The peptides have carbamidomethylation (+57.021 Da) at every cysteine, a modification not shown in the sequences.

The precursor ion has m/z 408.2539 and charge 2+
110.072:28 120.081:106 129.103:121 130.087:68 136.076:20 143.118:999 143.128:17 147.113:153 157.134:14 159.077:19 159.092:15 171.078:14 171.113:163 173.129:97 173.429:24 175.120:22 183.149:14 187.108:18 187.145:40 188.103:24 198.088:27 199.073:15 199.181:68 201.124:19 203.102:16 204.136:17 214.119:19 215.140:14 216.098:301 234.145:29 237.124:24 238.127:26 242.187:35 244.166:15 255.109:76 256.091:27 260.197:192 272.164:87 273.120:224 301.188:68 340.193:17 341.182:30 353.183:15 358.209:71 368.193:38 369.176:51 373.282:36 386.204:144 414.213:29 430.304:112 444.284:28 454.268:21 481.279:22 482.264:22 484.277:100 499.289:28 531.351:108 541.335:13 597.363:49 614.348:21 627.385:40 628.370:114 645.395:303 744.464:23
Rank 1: AVNTGLLK - almost certain, 99%
Chemical formula: C36H66N10O11 | Calculated monoisotopic mass: 814.4913 Da | Precursor mass error: +2.4 ppm | Matched intensity: 73% | Order not fixed by the main ion series: none
Peak identities:
y1-H2O: 129.103
y1-NH3: 130.087
a2: 143.118
y1: 147.113
internal TG: 159.077
b2: 171.113
internal NT-CO: 188.103
internal NT-H2O: 198.088
internal VN: 214.119
internal NT: 216.098
y2-H2O: 242.187
internal NTG-H2O: 255.109
y2: 260.197
internal NTG: 273.120
a4: 358.209
b4-H2O: 368.193
b4-NH3: 369.176
y3: 373.282
b4: 386.204
y4: 430.304
y5: 531.351
y6-H2O: 627.385
y6-NH3: 628.370
y6: 645.395
y7: 744.464

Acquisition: Sample origin: Arabidopsis thaliana. Sample conditions: strain: T87 cell line; material: cultured cells; genotype: stably expressing 3xFLAG-10xHis-NRPE1 and GFP; extract: anti-FLAG affinity purified Pol V complex; medium: JPL3 medium. Digestion was done with trypsin. The fragmentation method was HCD, and the measurements were made on Q Exactive.